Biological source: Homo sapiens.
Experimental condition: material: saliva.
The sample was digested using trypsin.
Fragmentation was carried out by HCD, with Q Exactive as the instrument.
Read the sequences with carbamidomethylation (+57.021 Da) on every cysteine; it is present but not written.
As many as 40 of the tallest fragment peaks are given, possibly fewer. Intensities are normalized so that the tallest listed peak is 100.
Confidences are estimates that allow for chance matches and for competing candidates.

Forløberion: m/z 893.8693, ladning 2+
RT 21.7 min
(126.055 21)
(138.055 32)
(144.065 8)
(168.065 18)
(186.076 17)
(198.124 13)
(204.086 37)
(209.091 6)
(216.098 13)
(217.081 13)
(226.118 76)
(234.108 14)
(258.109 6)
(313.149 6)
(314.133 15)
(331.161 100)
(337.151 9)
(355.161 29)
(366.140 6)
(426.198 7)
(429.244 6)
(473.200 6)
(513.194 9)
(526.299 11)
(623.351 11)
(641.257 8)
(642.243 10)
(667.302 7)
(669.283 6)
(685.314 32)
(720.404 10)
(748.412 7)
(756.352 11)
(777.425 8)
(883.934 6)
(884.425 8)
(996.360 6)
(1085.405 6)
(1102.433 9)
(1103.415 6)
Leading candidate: TADNAGEEGGEAPQEPQS
Confidence: very likely, 90%
Other contenders: none
Chemical formula: C70H107N21O34
Theoretical neutral mass: 1785.7289 Da
Matched intensity: 62%
Cleavages seen: 5 of 17
Species: Homo sapiens
Neutral mass: 1785.724 Da
Peptide ends: one end was not made by the enzyme
Peak labels: y3 at 331.161 | internal PQ at 226.118 | y6 at 685.314 | internal PQE at 355.161 | y3-NH3 at 314.133 | y2 at 234.108 | y2-H2O at 216.098 | internal PQ-CO at 198.124 | y2-NH3 at 217.081 | y7 at 756.352 | internal PQE-H2O at 337.151 | b6-NH3 at 513.194 | b12 at 1102.433 | b7-H2O at 641.257 | internal EAPQ at 426.198 | y6-H2O at 667.302 | y3-H2O at 313.149 | internal QE at 258.109 | b12-NH3 at 1085.405 | b5 at 473.200